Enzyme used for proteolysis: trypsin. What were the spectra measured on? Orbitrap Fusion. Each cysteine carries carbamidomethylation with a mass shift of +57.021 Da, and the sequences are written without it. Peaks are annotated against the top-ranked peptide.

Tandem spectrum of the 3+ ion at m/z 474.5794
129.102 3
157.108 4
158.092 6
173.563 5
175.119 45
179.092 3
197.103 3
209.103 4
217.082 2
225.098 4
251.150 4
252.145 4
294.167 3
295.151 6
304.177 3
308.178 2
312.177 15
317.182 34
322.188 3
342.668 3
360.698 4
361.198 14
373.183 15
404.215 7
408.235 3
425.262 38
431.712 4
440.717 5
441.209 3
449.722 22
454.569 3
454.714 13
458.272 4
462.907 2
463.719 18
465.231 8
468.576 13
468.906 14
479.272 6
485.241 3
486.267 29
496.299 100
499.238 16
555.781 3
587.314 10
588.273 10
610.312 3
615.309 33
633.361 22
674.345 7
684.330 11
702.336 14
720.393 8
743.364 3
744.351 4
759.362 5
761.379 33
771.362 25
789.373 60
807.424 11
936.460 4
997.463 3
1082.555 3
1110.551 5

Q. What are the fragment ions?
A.
175.12 → y1+ +R
312.18 → y2+ +H
425.26 → y3+ +L
496.30 → y4+ +A
633.36 → y5+ +H
317.18 → y5++
720.39 → y6+ +S
360.70 → y6++
807.42 → y7+ +S
404.22 → y7++
936.46 → y8+ +E
373.18 → b3+ +RSE
486.27 → b4+ +L
615.31 → b5+ +E
702.34 → b6+ +S
789.37 → b7+ +S
463.72 → b8++ +H
997.46 → b9+ +A
499.24 → b9++
1110.55 → b10+ +L
555.78 → b10++
157.11 → y1-H2O+
158.09 → y1-NH3+
294.17 → y2-H2O+
295.15 → y2-NH3+
408.24 → y3-NH3+
479.27 → y4-NH3+
684.33 → b6-H2O+
342.67 → b6-H2O++
771.36 → b7-H2O+
454.71 → b8-H2O++
458.27 → a4+
587.31 → a5+
674.35 → a6+
761.38 → a7+
1082.56 → a10+
468.58 → precursor-H2O+++
468.91 → precursor-NH3+++
197.10 → SH-CO internal
209.10 → HA internal
217.08 → SE internal
225.10 → SH internal
251.15 → LH internal
322.19 → HAL internal

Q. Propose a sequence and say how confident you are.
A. RSELESSHALHR
Estimated confidence: confident, 99%

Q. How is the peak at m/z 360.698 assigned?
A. Ion y6++ is the peak at m/z 360.698: the last 6 residues (SHALHR), charge 2+.

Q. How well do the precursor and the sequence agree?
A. Calculation gives m/z 474.5797, hence an error of -0.5 ppm.